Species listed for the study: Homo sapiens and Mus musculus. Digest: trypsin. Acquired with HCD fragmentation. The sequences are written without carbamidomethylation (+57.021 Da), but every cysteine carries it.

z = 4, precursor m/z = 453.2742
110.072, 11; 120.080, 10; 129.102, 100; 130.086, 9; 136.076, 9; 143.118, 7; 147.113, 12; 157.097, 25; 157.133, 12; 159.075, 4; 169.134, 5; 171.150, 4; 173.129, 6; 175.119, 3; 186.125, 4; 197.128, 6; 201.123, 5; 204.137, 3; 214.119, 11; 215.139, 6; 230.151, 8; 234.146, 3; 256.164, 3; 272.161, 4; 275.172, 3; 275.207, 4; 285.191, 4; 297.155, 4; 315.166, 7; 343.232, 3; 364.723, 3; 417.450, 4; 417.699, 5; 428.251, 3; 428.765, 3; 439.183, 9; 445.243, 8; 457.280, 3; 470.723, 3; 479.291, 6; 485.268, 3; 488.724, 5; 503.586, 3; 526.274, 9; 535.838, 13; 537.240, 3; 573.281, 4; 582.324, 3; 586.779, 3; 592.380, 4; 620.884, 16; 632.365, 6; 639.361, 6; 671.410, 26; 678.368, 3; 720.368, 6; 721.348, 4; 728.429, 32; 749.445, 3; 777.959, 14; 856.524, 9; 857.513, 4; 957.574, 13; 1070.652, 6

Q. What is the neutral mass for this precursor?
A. The expression (m/z − 1.00728) × 4 evaluates to 1809.068 Da.

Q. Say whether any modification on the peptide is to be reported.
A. No modification to report.

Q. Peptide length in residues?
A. The peptide is 19 residues long.

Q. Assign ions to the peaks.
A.
147.113: y1 +K
275.207: y2 +K
728.429: y7
364.723: y7^2
856.524: y8 +K
428.765: y8^2
957.574: y9 +T
479.291: y9^2
1070.652: y10 +I
535.838: y10^2
592.380: y11^2 +I
620.884: y12^2 +G
671.410: y13^2 +T
749.445: y15^2 +GV
777.959: y16^2 +G
157.097: b2 +GV
256.164: b3 +V
130.086: y1-17
129.102: a2
159.075: internal-TG
169.134: internal-PV-28
173.129: internal-VT-28
197.128: internal-PV
201.123: internal-VT
214.119: internal-VGG
215.139: internal-IT
230.151: internal-TK
272.161: internal-TGI
315.166: internal-GGVT
343.232: internal-ITK
582.324: internal-PVEGAK

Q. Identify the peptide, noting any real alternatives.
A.
#1 GVVGGVTGIITKPVEGAKK (0.99)

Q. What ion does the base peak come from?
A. m/z 129.102 represents a2, namely the first 2 residues (GV), charge 1+, minus CO.

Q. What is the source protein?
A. Intermembrane lipid transfer protein VPS13C (VPS13C, Q709C8, Homo sapiens), residues 3527 to 3545 (other genes whose proteins hold it: 1).

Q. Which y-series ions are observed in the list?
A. y1, y2, y7, y8, y9, y10, y11, y12, y13, y15 and y16.